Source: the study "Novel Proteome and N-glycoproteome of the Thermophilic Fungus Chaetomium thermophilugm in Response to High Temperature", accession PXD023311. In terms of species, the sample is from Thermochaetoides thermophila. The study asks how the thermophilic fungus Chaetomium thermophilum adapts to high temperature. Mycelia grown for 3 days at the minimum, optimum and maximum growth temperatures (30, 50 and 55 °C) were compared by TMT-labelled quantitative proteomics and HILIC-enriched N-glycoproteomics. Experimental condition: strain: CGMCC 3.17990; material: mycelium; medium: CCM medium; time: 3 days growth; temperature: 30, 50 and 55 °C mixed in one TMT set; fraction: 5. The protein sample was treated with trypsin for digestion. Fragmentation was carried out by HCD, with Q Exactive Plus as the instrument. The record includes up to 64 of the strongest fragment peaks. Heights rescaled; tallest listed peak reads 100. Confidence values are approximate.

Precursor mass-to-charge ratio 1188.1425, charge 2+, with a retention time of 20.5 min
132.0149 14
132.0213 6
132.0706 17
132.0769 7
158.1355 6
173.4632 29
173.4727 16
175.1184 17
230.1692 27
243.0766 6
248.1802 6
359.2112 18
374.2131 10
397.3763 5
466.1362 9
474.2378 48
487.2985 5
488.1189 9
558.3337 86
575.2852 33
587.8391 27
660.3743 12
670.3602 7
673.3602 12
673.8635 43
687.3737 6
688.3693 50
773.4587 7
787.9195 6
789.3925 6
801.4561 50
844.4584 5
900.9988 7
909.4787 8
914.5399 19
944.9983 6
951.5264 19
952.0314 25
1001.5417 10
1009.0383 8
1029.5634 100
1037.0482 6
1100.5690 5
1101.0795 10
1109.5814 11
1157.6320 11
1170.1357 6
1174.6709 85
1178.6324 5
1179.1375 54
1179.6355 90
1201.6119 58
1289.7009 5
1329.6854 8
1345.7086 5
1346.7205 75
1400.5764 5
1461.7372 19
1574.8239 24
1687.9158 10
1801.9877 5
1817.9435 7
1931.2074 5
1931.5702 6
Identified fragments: 175.1184: y1, 374.2131: y3, 487.2985: y4, 558.3337: y5, 673.3602: y6, 1174.6709: y9, 587.8391: y9(2+), 1289.7009: y10, 1346.7205: y11, 673.8635: y11(2+), 1461.7372: y12, 1574.8239: y13, 787.9195: y13(2+), 1687.9158: y14, 844.4584: y14(2+), 900.9988: y15(2+), 951.5264: y16(2+), 1009.0383: y17(2+), 359.2112: b1, 474.2378: b2, 575.2852: b3, 688.3693: b4, 801.4561: b5, 914.5399: b6, 1029.5634: b7, 1201.6119: b9, 1817.9435: b13, 909.4787: b13(2+), 944.9983: b14(2+), 1001.5417: b15(2+), 1037.0482: b16(2+), 1101.0795: b17(2+), 1329.6854: y11-NH3, 670.3602: b4-H2O, 660.3743: a4, 773.4587: a5, 1179.1375: p-H2O(2+), 1179.6355: p-NH3(2+), 230.1692: tag ion, 952.0314: y16(2+) iso1
Ranked matches: {"(+229.16)-EDTIILN(+0.98)GDGSK(+229.16)DAIAQR": "99%"}
Modifications: a TMT 6/10/11-plex tag on the N-terminus, deamidation on N7 and a TMT 6/10/11-plex tag on K12; Formula: C95[13C]8H173N25[15N]2O36; Monoisotopic mass: 2374.2746 Da; Error: -1.7 ppm; Intensity explained: 84%; Cleavages seen: 15 of 17; Organism: Chaetomium thermophilum; Observed mass: 2374.270 Da; Stretches of unproven order: G10-K12